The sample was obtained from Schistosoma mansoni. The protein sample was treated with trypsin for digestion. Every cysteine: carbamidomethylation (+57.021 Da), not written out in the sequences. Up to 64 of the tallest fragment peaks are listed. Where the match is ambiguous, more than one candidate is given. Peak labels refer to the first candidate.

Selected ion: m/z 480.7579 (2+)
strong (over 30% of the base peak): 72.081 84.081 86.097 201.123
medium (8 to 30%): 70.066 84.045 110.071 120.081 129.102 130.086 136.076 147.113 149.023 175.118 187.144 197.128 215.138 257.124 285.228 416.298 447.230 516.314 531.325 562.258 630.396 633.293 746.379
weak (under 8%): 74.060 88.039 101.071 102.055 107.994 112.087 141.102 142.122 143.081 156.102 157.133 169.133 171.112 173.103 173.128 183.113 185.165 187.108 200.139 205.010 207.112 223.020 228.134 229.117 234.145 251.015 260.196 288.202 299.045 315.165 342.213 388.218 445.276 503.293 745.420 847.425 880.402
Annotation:
mz,ion
175.12,y1
447.23,y4
562.26,y5
633.29,y6
746.38,y7
847.43,y8
215.14,b2
197.13,b2-H2O
187.14,a2
74.06,immonium T
84.05,immonium Q-NH3
86.10,immonium L/I
88.04,immonium D
101.07,immonium Q
112.09,immonium R-NH3
Peptide call: LTLADGSQR (very strong)
Mods: none; Calculated monoisotopic mass: 959.5036 Da; Share of listed intensity explained: 33%; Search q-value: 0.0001; Protein's organism: Schistosoma mansoni